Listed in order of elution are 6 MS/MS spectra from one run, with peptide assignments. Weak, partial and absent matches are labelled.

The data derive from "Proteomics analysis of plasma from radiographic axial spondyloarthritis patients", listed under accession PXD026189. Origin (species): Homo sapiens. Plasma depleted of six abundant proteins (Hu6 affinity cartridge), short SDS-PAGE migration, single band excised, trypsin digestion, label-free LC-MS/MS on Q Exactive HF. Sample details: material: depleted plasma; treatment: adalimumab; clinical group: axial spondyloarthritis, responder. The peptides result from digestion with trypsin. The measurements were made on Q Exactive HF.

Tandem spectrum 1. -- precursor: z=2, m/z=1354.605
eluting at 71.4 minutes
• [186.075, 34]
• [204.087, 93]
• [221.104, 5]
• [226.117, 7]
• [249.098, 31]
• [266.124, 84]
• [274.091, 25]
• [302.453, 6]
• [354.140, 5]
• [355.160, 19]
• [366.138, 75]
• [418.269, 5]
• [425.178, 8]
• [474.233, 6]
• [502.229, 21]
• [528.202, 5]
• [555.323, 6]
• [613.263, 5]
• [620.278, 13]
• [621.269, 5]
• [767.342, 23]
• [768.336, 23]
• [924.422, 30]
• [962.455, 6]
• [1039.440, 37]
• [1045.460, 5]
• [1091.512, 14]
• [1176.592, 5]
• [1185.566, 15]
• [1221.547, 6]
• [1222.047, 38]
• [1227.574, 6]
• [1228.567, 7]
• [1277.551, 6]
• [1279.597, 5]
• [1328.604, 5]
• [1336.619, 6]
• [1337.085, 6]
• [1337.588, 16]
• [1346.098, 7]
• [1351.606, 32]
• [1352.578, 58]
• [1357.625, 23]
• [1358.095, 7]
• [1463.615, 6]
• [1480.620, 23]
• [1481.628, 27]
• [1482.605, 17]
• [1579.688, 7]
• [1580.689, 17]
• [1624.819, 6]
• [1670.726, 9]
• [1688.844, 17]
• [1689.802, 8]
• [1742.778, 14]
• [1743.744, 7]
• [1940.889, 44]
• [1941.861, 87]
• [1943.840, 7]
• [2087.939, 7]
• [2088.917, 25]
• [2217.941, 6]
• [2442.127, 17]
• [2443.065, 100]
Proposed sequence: HQPQEFPTYVEPTN(deam)DEIC(cam)EAFR
ID confidence: 90%
Molecular formula: C119H170N30O41S
Calculated mass: 2707.1860 Da
Bond coverage: 10 of 21
Order not fixed by the main ion series: H1-Q2, P3-Q4, P7-T8, P12-N14, E16-R22
Peak labels:
• [186.075, 34] ?
• [204.087, 93] ?
• [221.104, 5] ?
• [226.117, 7] internal QP
• [249.098, 31] b(2)-NH3
• [266.124, 84] b(2)
• [274.091, 25] ?
• [302.453, 6] ?
• [354.140, 5] ?
• [355.160, 19] internal PQE
• [366.138, 75] ?
• [418.269, 5] ?
• [425.178, 8] ?
• [474.233, 6] ?
• [502.229, 21] internal PQEF
• [528.202, 5] ?
• [555.323, 6] ?
• [613.263, 5] ?
• [620.278, 13] b(5)
• [621.269, 5] ?
• [767.342, 23] b(6)
• [768.336, 23] ?
• [924.422, 30] y(7)
• [962.455, 6] ?
• [1039.440, 37] y(8)
• [1045.460, 5] ?
• [1091.512, 14] ?
• [1176.592, 5] ?
• [1185.566, 15] ?
• [1221.547, 6] ?
• [1222.047, 38] y(20)^2
• [1227.574, 6] b(10)
• [1228.567, 7] ?
• [1277.551, 6] y(21)-NH3^2
• [1279.597, 5] ?
• [1328.604, 5] ?
• [1336.619, 6] ?
• [1337.085, 6] ?
• [1337.588, 16] ?
• [1346.098, 7] p-NH3^2
• [1351.606, 32] ?
• [1352.578, 58] y(11)
• [1357.625, 23] ?
• [1358.095, 7] ?
• [1463.615, 6] y(12)-H2O
• [1480.620, 23] ?
• [1481.628, 27] y(12)
• [1482.605, 17] ?
• [1579.688, 7] ?
• [1580.689, 17] y(13)
• [1624.819, 6] ?
• [1670.726, 9] ?
• [1688.844, 17] ?
• [1689.802, 8] ?
• [1742.778, 14] ?
• [1743.744, 7] y(14)
• [1940.889, 44] ?
• [1941.861, 87] y(16)
• [1943.840, 7] ?
• [2087.939, 7] ?
• [2088.917, 25] y(17)
• [2217.941, 6] y(18)
• [2442.127, 17] ?
• [2443.065, 100] y(20)

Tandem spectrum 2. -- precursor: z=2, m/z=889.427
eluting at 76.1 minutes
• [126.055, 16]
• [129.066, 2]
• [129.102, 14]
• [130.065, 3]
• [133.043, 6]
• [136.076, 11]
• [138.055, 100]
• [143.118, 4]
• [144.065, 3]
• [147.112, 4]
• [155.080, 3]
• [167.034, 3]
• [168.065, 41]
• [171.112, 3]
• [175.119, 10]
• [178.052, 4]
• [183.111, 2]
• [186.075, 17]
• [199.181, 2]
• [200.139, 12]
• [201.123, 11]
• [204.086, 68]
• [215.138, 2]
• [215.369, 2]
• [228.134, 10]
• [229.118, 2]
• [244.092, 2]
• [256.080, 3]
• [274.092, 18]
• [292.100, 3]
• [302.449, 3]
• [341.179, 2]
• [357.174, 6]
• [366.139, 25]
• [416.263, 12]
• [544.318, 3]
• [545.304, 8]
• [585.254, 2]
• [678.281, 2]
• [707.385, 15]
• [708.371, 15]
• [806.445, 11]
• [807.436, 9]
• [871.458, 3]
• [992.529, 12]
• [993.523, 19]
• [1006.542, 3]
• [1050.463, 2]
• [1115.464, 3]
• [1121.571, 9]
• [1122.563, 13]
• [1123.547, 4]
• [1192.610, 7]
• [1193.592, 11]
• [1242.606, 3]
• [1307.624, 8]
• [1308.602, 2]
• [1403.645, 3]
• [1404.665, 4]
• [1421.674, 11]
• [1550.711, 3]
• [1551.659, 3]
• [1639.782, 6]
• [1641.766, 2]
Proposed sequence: NLQ(deam)NNAEWVYQ(deam)GAIR
ID confidence: 85%
Could also be: N(deam)LQNNAEWVYQ(deam)GAIR (confidence 10%)
Molecular formula: C78H116N22O26
Calculated mass: 1776.8431 Da
Bond coverage: 11 of 14
Order not fixed by the main ion series: N1-L2, G12-I14
Peak labels (first sequence):
• [126.055, 16] ?
• [129.066, 2] ?
• [129.102, 14] ?
• [130.065, 3] ?
• [133.043, 6] ?
• [136.076, 11] immonium Y
• [138.055, 100] ?
• [143.118, 4] ?
• [144.065, 3] ?
• [147.112, 4] ?
• [155.080, 3] ?
• [167.034, 3] ?
• [168.065, 41] ?
• [171.112, 3] ?
• [175.119, 10] y(1)
• [178.052, 4] ?
• [183.111, 2] ?
• [186.075, 17] ?
• [199.181, 2] ?
• [200.139, 12] a(2)
• [201.123, 11] ?
• [204.086, 68] ?
• [215.138, 2] ?
• [215.369, 2] ?
• [228.134, 10] b(2)
• [229.118, 2] ?
• [244.092, 2] ?
• [256.080, 3] ?
• [274.092, 18] ?
• [292.100, 3] ?
• [302.449, 3] ?
• [341.179, 2] ?
• [357.174, 6] b(3)
• [366.139, 25] ?
• [416.263, 12] y(4)
• [544.318, 3] ?
• [545.304, 8] y(5)
• [585.254, 2] b(5)
• [678.281, 2] ?
• [707.385, 15] ?
• [708.371, 15] y(6)
• [806.445, 11] ?
• [807.436, 9] y(7)
• [871.458, 3] ?
• [992.529, 12] ?
• [993.523, 19] y(8)
• [1006.542, 3] ?
• [1050.463, 2] ?
• [1115.464, 3] ?
• [1121.571, 9] ?
• [1122.563, 13] y(9)
• [1123.547, 4] ?
• [1192.610, 7] ?
• [1193.592, 11] y(10)
• [1242.606, 3] ?
• [1307.624, 8] y(11)
• [1308.602, 2] ?
• [1403.645, 3] y(12)-H2O
• [1404.665, 4] y(12)-NH3
• [1421.674, 11] y(12)
• [1550.711, 3] y(13)
• [1551.659, 3] ?
• [1639.782, 6] ?
• [1641.766, 2] ?

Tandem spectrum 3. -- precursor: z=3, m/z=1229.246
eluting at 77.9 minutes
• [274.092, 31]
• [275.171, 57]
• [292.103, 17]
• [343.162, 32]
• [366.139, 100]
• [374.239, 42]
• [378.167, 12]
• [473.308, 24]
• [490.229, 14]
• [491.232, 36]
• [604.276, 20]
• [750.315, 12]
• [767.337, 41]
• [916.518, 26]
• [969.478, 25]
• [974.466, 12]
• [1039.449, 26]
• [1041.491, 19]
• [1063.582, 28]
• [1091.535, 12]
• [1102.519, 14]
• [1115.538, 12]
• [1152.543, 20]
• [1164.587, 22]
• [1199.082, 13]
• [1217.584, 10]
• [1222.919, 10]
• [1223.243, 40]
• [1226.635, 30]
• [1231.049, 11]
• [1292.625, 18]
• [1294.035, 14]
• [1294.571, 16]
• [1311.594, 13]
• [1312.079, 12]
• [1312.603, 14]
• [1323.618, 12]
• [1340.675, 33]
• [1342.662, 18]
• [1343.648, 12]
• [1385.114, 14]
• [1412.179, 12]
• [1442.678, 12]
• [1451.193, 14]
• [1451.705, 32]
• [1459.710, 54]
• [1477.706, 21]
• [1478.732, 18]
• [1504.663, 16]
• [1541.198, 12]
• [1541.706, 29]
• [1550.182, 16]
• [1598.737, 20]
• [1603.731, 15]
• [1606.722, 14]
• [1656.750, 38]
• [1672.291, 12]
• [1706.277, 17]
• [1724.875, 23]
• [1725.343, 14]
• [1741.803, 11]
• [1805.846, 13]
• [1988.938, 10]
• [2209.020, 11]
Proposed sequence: N(deam)VQFNYPHTSVTDVTQNNFHNYFGGSEIVVAGK picked at isotope +1
ID confidence: 15%
Could also be: NVQ(deam)FNYPHTSVTDVTQNNFHN(deam)YFGGSEIVVAGK (confidence 10%); N(deam)VQFNYPHTSVTDVTQNNFHN(deam)YFGGSEIVVAGK (confidence 10%); N(deam)VQFNYPHTSVTDVTQNN(deam)FHNYFGGSEIVVAGK (confidence 10%); another sequence or form (confidence 55%)
Peak labels (first sequence):
• [274.092, 31] ?
• [275.171, 57] y(3)
• [292.103, 17] ?
• [343.162, 32] b(3)
• [366.139, 100] ?
• [374.239, 42] y(4)
• [378.167, 12] ?
• [473.308, 24] y(5)
• [490.229, 14] b(4)
• [491.232, 36] ?
• [604.276, 20] b(5)
• [750.315, 12] b(6)-NH3
• [767.337, 41] b(6)
• [916.518, 26] y(10)
• [969.478, 25] ?
• [974.466, 12] ?
• [1039.449, 26] ?
• [1041.491, 19] y(19)^2
• [1063.582, 28] y(11)
• [1091.535, 12] ?
• [1102.519, 14] ?
• [1115.538, 12] ?
• [1152.543, 20] ?
• [1164.587, 22] ?
• [1199.082, 13] y(22)^2
• [1217.584, 10] ?
• [1222.919, 10] p-H2O^3
• [1223.243, 40] p-NH3^3
• [1226.635, 30] y(12)
• [1231.049, 11] ?
• [1292.625, 18] ?
• [1294.035, 14] ?
• [1294.571, 16] ?
• [1311.594, 13] b(22)^2
• [1312.079, 12] ?
• [1312.603, 14] ?
• [1323.618, 12] ?
• [1340.675, 33] y(13)
• [1342.662, 18] y(25)^2
• [1343.648, 12] ?
• [1385.114, 14] b(23)^2
• [1412.179, 12] ?
• [1442.678, 12] ?
• [1451.193, 14] y(27)-NH3^2
• [1451.705, 32] y(27)-NH3^2+i
• [1459.710, 54] y(27)^2
• [1477.706, 21] ?
• [1478.732, 18] ?
• [1504.663, 16] b(13)
• [1541.198, 12] b(27)-H2O^2
• [1541.706, 29] b(27)-H2O^2+i
• [1550.182, 16] b(27)^2
• [1598.737, 20] ?
• [1603.731, 15] b(14)
• [1606.722, 14] b(28)^2
• [1656.750, 38] ?
• [1672.291, 12] ?
• [1706.277, 17] ?
• [1724.875, 23] ?
• [1725.343, 14] ?
• [1741.803, 11] ?
• [1805.846, 13] ?
• [1988.938, 10] ?
• [2209.020, 11] ?

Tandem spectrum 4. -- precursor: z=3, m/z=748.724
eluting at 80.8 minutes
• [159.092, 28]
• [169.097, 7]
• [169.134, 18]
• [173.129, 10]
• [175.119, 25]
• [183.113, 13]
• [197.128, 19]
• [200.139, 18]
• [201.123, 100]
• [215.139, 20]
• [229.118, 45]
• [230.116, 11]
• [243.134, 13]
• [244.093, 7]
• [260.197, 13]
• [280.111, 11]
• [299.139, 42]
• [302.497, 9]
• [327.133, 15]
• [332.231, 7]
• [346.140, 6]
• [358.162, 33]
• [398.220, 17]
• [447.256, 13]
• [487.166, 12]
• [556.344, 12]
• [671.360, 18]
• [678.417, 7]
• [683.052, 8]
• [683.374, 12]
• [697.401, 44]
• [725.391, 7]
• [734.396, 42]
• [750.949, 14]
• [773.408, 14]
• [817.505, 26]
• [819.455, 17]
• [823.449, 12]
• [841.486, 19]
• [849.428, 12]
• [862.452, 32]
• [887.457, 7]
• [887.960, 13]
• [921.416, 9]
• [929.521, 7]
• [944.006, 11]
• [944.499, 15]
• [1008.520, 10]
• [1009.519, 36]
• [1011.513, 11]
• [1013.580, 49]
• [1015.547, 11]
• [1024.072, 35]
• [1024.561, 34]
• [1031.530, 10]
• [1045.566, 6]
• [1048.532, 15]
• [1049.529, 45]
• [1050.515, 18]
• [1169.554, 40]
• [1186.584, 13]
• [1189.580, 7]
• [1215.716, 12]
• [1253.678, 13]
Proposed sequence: DLEIEVVLFHPN(deam)YNIN(deam)GKK
ID confidence: 45%
Could also be: DLEIEVVLFHPNYN(deam)IN(deam)GKK (confidence 35%); another sequence or form (confidence 20%)
Peak labels (first sequence):
• [159.092, 28] ?
• [169.097, 7] ?
• [169.134, 18] ?
• [173.129, 10] ?
• [175.119, 25] ?
• [183.113, 13] ?
• [197.128, 19] ?
• [200.139, 18] ?
• [201.123, 100] a(2)
• [215.139, 20] ?
• [229.118, 45] b(2)
• [230.116, 11] ?
• [243.134, 13] ?
• [244.093, 7] ?
• [260.197, 13] ?
• [280.111, 11] ?
• [299.139, 42] ?
• [302.497, 9] ?
• [327.133, 15] ?
• [332.231, 7] y(3)
• [346.140, 6] ?
• [358.162, 33] b(3)
• [398.220, 17] internal LFH
• [447.256, 13] y(4)
• [487.166, 12] ?
• [556.344, 12] ?
• [671.360, 18] ?
• [678.417, 7] ?
• [683.052, 8] ?
• [683.374, 12] ?
• [697.401, 44] ?
• [725.391, 7] ?
• [734.396, 42] ?
• [750.949, 14] ?
• [773.408, 14] y(13)^2
• [817.505, 26] ?
• [819.455, 17] ?
• [823.449, 12] ?
• [841.486, 19] ?
• [849.428, 12] ?
• [862.452, 32] ?
• [887.457, 7] y(15)^2
• [887.960, 13] y(15)^2+i
• [921.416, 9] ?
• [929.521, 7] ?
• [944.006, 11] y(16)^2
• [944.499, 15] ?
• [1008.520, 10] y(17)^2
• [1009.519, 36] ?
• [1011.513, 11] ?
• [1013.580, 49] ?
• [1015.547, 11] ?
• [1024.072, 35] ?
• [1024.561, 34] ?
• [1031.530, 10] ?
• [1045.566, 6] ?
• [1048.532, 15] ?
• [1049.529, 45] y(9)
• [1050.515, 18] ?
• [1169.554, 40] y(10)-NH3
• [1186.584, 13] y(10)
• [1189.580, 7] ?
• [1215.716, 12] ?
• [1253.678, 13] ?

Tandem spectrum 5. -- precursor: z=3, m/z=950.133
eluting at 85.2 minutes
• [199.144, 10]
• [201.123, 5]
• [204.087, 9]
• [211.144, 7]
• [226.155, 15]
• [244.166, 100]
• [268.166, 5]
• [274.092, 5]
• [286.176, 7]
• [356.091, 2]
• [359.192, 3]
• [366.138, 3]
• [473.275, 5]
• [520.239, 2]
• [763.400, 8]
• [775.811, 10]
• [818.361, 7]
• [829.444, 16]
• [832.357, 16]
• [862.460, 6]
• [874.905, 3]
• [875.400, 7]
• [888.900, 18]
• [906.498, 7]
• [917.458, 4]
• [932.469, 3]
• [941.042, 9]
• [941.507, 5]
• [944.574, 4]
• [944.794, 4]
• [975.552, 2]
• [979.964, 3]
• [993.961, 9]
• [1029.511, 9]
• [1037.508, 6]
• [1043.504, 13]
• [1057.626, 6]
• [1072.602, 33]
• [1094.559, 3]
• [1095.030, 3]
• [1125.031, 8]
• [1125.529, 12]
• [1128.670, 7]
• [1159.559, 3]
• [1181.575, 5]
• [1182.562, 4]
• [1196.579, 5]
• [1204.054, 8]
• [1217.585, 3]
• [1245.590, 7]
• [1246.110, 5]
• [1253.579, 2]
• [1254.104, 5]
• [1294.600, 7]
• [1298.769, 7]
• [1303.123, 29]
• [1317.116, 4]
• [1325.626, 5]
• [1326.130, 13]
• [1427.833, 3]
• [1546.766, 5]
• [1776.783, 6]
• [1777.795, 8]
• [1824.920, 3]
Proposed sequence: VVSMDENFHPLNELIPLVYIQDPK plus a calcium ion in place of two protons (+37.947 Da), site not determined
ID confidence: 90%
Peak labels:
• [199.144, 10] b(2)
• [201.123, 5] ?
• [204.087, 9] ?
• [211.144, 7] internal PL
• [226.155, 15] y(2)-H2O
• [244.166, 100] y(2)
• [268.166, 5] b(3)-H2O
• [274.092, 5] ?
• [286.176, 7] b(3)
• [356.091, 2] ?
• [359.192, 3] y(3)
• [366.138, 3] ?
• [473.275, 5] internal PLVY
• [520.239, 2] internal YIQD
• [763.400, 8] y(6)
• [775.811, 10] b(13)^2
• [818.361, 7] ?
• [829.444, 16] ?
• [832.357, 16] b(14)^2
• [862.460, 6] y(7)
• [874.905, 3] ?
• [875.400, 7] ?
• [888.900, 18] b(15)^2
• [906.498, 7] ?
• [917.458, 4] ?
• [932.469, 3] ?
• [941.042, 9] ?
• [941.507, 5] ?
• [944.574, 4] ?
• [944.794, 4] ?
• [975.552, 2] y(8)
• [979.964, 3] ?
• [993.961, 9] b(17)^2
• [1029.511, 9] ?
• [1037.508, 6] ?
• [1043.504, 13] b(18)^2
• [1057.626, 6] ?
• [1072.602, 33] y(9)
• [1094.559, 3] y(18)^2
• [1095.030, 3] ?
• [1125.031, 8] b(19)^2
• [1125.529, 12] b(19)^2+i
• [1128.670, 7] ?
• [1159.559, 3] ?
• [1181.575, 5] b(20)^2
• [1182.562, 4] ?
• [1196.579, 5] ?
• [1204.054, 8] ?
• [1217.585, 3] ?
• [1245.590, 7] b(21)^2
• [1246.110, 5] ?
• [1253.579, 2] ?
• [1254.104, 5] ?
• [1294.600, 7] b(22)-NH3^2
• [1298.769, 7] y(11)
• [1303.123, 29] b(22)^2
• [1317.116, 4] y(22)-NH3^2
• [1325.626, 5] y(22)^2
• [1326.130, 13] y(22)^2+i
• [1427.833, 3] ?
• [1546.766, 5] ?
• [1776.783, 6] b(15)
• [1777.795, 8] b(15)+i
• [1824.920, 3] ?

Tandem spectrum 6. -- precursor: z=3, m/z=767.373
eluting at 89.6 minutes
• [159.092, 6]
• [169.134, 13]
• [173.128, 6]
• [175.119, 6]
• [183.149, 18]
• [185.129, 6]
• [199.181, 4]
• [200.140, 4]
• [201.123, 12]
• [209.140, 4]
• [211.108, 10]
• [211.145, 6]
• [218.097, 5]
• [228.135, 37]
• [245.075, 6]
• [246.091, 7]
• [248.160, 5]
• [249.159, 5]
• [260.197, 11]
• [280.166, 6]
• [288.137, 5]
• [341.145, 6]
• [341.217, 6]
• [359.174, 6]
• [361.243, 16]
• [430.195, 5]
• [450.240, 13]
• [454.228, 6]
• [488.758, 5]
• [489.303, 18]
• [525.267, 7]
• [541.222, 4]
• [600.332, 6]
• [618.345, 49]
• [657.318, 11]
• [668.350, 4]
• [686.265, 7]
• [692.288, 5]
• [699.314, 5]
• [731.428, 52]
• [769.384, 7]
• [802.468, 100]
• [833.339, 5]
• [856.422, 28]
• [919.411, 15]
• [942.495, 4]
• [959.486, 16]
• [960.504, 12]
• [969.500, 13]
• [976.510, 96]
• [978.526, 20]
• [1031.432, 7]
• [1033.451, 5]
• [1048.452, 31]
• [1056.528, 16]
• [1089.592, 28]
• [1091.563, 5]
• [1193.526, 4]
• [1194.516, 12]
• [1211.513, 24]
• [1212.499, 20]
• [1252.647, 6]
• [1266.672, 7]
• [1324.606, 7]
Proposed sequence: NNN(deam)DNIFLSPLSISTAFAMTK picked at isotope +1
ID confidence: 45%
Could also be: N(deam)NNDNIFLSPLSISTAFAMTK picked at isotope +1 (confidence 35%); another sequence or form (confidence 20%)
Peak labels (first sequence):
• [159.092, 6] ?
• [169.134, 13] ?
• [173.128, 6] ?
• [175.119, 6] ?
• [183.149, 18] ?
• [185.129, 6] ?
• [199.181, 4] ?
• [200.140, 4] ?
• [201.123, 12] ?
• [209.140, 4] ?
• [211.108, 10] ?
• [211.145, 6] ?
• [218.097, 5] ?
• [228.135, 37] ?
• [245.075, 6] ?
• [246.091, 7] ?
• [248.160, 5] y(2)
• [249.159, 5] ?
• [260.197, 11] ?
• [280.166, 6] ?
• [288.137, 5] ?
• [341.145, 6] ?
• [341.217, 6] ?
• [359.174, 6] ?
• [361.243, 16] ?
• [430.195, 5] ?
• [450.240, 13] y(4)
• [454.228, 6] ?
• [488.758, 5] ?
• [489.303, 18] ?
• [525.267, 7] ?
• [541.222, 4] ?
• [600.332, 6] ?
• [618.345, 49] ?
• [657.318, 11] ?
• [668.350, 4] y(6)
• [686.265, 7] b(6)
• [692.288, 5] ?
• [699.314, 5] ?
• [731.428, 52] ?
• [769.384, 7] y(7)
• [802.468, 100] ?
• [833.339, 5] b(7)
• [856.422, 28] y(8)
• [919.411, 15] ?
• [942.495, 4] ?
• [959.486, 16] ?
• [960.504, 12] ?
• [969.500, 13] y(9)
• [976.510, 96] ?
• [978.526, 20] y(18)^2
• [1031.432, 7] ?
• [1033.451, 5] b(9)
• [1048.452, 31] ?
• [1056.528, 16] y(10)
• [1089.592, 28] ?
• [1091.563, 5] ?
• [1193.526, 4] ?
• [1194.516, 12] ?
• [1211.513, 24] ?
• [1212.499, 20] ?
• [1252.647, 6] ?
• [1266.672, 7] y(12)
• [1324.606, 7] ?